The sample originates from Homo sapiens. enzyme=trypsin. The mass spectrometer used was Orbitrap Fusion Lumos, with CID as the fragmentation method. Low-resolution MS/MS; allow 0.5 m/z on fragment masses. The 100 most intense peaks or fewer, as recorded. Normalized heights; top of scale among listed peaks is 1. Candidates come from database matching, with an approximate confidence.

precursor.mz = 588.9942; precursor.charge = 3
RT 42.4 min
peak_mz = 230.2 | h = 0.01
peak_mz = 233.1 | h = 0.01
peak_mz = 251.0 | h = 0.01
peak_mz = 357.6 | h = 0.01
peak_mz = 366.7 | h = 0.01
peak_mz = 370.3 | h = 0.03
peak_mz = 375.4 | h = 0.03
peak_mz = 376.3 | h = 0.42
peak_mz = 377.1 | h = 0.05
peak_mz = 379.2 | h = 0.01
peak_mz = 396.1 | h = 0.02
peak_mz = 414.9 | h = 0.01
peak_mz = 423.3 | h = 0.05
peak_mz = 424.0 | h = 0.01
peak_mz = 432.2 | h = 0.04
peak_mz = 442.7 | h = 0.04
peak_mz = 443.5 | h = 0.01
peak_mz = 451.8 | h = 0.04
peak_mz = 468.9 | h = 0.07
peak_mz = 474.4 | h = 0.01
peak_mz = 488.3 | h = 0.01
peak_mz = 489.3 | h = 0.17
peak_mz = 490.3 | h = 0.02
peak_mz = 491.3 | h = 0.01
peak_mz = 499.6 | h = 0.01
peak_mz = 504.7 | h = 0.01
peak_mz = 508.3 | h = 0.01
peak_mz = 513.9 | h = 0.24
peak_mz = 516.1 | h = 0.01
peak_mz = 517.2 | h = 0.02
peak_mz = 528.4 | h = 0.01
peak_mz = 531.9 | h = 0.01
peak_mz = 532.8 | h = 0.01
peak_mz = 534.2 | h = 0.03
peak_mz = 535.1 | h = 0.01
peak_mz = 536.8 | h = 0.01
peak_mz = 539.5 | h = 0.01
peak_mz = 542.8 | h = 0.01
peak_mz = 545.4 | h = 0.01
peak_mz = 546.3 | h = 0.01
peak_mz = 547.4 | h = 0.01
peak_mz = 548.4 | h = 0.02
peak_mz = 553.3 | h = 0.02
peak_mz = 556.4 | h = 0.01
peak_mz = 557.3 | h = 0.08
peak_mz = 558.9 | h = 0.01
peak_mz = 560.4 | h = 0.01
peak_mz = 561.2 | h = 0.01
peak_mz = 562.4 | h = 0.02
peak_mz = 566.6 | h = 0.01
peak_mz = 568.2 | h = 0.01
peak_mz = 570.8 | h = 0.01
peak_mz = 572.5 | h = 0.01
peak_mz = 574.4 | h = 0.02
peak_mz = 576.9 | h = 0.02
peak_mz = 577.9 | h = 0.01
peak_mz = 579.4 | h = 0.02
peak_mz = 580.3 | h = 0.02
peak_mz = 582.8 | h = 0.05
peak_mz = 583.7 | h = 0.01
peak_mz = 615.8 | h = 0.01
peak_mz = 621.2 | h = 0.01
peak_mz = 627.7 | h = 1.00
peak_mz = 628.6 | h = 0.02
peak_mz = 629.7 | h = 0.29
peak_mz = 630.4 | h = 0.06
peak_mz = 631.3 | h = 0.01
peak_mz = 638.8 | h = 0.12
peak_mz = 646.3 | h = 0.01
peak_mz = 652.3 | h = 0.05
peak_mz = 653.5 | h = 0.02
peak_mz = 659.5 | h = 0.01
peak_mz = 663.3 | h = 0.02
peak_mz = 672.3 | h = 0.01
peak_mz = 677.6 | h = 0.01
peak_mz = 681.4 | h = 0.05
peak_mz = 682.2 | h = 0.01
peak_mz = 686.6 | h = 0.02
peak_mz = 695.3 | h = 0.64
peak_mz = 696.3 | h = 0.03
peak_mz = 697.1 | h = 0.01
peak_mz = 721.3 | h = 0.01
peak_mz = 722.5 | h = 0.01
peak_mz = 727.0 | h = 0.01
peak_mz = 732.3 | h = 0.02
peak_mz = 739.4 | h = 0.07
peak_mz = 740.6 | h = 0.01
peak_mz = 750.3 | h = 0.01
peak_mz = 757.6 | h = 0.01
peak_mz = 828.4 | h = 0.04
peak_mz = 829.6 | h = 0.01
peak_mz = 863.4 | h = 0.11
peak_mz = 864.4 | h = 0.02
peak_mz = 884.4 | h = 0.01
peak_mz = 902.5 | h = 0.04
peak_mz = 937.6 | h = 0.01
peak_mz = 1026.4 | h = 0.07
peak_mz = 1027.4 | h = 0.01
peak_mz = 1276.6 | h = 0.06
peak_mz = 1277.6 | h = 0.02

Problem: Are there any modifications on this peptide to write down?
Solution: Yes. Modification(s): a TMT 6/10/11-plex tag on the N-terminus, dioxidation on M9 and a TMT 6/10/11-plex tag on K11.

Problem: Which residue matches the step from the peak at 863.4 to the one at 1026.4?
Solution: Difference 163.0, in line with tyrosine (Y) (residue mass 163.1).

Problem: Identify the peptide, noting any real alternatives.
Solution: [+229.1629]-NFATSLYSM[+31.9898]IK[+229.1629], probability 90%

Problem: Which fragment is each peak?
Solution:
y4^2	370.3
y1	376.3
y1+i	377.1
b6-18^2	423.3
b6^2	432.2
y5-18^2	442.7
y5^2	451.8
y2	489.3
y2+i	490.3
b7^2	513.9
a3	534.2
b8-18^2	548.4
b8^2	557.3
b9-18^2	629.7
b9^2	638.8
y3	652.3
y3+i	653.5
b10^2	695.3
b5-18	732.3
y4	739.4
y4+i	740.6
b6	863.4
b6+i	864.4
y5	902.5
b7	1026.4
b7+i	1027.4
b9	1276.6
b9+i	1277.6

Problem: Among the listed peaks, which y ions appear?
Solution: y1, y2, y3, y4 and y5.